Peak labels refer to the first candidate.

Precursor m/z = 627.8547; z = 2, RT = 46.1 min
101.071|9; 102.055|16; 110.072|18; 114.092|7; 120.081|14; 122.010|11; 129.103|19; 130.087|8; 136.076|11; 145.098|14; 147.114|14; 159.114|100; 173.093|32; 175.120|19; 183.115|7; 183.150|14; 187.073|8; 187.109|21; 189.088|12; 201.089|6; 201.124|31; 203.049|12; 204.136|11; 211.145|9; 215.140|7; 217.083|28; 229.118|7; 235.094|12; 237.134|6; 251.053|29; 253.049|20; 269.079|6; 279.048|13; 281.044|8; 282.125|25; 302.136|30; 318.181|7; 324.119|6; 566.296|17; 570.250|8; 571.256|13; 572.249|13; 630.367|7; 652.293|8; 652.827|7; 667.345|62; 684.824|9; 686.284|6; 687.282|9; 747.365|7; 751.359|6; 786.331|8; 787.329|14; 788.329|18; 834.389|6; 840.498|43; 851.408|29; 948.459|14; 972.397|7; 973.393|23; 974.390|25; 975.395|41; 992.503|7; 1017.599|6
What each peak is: y1 = 147.114; y9 = 840.498; b2 = 173.093; b3 = 302.136; y1-H2O = 129.103; y1-NH3 = 130.087; a2 = 145.098; imm E = 102.055
Top hit: TAEIPLAGLGANK
Confidence: 0.80

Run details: Source species: Saccharomyces cerevisiae. The proteins were cleaved with trypsin.